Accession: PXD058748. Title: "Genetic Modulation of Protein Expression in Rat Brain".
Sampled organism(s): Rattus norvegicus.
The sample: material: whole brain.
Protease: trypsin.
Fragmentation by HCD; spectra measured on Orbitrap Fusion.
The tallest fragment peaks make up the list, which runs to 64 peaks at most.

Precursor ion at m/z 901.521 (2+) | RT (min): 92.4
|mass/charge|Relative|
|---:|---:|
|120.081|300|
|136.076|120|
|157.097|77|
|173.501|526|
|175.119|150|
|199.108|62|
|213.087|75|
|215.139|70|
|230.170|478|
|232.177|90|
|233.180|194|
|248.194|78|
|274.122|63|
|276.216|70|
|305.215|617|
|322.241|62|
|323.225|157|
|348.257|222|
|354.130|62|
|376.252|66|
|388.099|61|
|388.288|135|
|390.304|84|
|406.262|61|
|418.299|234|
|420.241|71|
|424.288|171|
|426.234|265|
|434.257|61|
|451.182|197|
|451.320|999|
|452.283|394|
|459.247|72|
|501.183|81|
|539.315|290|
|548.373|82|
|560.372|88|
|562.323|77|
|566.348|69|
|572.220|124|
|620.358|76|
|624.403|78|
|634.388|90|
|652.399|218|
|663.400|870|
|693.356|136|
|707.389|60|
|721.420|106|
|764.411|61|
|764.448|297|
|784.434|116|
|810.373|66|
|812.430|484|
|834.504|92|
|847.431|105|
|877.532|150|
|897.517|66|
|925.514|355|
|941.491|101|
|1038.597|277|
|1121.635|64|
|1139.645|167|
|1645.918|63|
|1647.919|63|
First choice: [TMTpro]-FSLC[Carbamidomethyl]ILTPDK[TMTpro] (secure)
Modified residues: a TMTpro tag on the N-terminus, carbamidomethylation on C4 and a TMTpro tag on K10 | Theoretical neutral mass: 1801.0305 Da | Share of listed intensity explained: 56% | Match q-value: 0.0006 | Protein: Myosin phosphatase Rho-interacting protein (Mprip, Q9ERE6) | Position in protein: 117-126 | Organism: Rattus norvegicus | Precursor neutral mass: 1801.027 Da
Annotation:
ion	m/z
F immonium	120.081
internal TP	199.108
internal PD	213.087
internal LT	215.139
internal LC[Carbamidomethyl]	274.122
intact tag	305.215
a1	424.288
y1	451.320
b1	452.283
b2	539.315
y2	566.348
a3	624.403
b3-18	634.388
b3	652.399
y3	663.400
y4	764.448
a4	784.434
b4	812.430
y5	877.532
a5	897.517
b5	925.514
b6	1038.597
b7-18	1121.635
b7	1139.645